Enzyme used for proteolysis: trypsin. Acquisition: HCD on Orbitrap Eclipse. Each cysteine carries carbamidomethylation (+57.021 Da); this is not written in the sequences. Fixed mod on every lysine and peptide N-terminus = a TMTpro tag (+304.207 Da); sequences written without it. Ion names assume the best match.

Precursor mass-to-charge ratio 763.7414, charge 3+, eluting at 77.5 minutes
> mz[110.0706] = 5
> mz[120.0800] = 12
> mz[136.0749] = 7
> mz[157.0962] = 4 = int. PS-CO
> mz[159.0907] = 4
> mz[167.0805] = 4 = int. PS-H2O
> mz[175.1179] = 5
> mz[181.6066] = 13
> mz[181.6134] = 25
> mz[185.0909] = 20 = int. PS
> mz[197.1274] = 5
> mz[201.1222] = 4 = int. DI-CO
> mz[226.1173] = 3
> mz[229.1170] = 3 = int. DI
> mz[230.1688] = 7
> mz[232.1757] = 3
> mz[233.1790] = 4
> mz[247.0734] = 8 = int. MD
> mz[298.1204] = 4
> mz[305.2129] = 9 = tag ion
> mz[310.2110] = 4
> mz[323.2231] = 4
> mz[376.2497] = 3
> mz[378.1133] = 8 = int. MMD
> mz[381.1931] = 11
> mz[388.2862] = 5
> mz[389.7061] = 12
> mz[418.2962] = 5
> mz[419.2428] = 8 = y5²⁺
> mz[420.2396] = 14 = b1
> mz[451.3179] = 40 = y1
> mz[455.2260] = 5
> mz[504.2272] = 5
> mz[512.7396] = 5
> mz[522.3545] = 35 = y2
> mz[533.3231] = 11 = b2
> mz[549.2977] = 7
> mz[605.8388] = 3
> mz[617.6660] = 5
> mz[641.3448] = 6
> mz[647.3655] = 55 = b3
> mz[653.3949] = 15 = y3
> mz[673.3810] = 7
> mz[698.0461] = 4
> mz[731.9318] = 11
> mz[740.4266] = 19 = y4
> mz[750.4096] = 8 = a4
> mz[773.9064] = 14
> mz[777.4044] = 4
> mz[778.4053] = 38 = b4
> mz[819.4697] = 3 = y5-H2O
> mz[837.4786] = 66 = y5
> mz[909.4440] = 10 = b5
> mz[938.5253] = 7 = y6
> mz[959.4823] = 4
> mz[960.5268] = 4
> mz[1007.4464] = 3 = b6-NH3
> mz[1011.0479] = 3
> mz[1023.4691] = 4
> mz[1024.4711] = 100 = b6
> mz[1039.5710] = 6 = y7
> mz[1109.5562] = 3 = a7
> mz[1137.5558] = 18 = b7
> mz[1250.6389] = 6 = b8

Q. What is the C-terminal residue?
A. Residue: lysine (K).

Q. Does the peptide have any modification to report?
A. No modifications to list.

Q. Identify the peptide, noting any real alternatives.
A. DINMMDILTTPSMAK (99%)

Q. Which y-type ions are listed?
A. y1, y2, y3, y4, y5, y6 and y7.

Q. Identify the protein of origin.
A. Serine/threonine-protein kinase greatwall (MASTL, Q96GX5), residues 185 to 199.

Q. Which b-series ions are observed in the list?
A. b1, b2, b3, b4, b5, b6, b7 and b8.